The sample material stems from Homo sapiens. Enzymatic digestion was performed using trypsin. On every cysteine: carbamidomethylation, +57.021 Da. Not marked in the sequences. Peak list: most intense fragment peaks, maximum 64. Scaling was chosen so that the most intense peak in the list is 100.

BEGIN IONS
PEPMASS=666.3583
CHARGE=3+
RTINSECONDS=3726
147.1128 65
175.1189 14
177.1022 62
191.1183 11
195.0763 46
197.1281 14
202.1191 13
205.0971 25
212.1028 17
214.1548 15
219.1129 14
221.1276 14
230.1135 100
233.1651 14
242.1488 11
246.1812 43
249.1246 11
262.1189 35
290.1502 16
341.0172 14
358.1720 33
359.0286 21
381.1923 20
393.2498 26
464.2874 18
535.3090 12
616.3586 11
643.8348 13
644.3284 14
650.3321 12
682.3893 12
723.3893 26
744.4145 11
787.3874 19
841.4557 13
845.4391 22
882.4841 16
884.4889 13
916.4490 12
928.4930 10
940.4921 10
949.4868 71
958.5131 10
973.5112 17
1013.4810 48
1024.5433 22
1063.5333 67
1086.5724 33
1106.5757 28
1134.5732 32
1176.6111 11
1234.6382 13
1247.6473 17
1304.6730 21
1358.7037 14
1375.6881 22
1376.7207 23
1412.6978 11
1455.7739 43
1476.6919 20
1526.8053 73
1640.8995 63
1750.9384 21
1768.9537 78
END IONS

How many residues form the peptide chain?
Peptide length = 18 residues.

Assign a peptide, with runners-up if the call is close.
#1 TQQLAFRQPSSAFAAFVK | 99%

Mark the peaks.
{"147.11": "y1", "246.18": "y2", "393.25": "y3", "197.13": "y3++", "464.29": "y4", "682.39": "y6", "1024.54": "y10", "1455.77": "y13", "1526.81": "y14", "884.49": "y16++", "230.11": "b2", "358.17": "b3", "1750.94": "y16-NH3", "212.10": "b2-H2O", "202.12": "a2", "290.15": "internal AFA"}

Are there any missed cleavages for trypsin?
1 in total, after R7.

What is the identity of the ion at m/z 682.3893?
The signal at m/z 682.3893 is annotated y6: the last 6 residues (FAAFVK), charge 1+.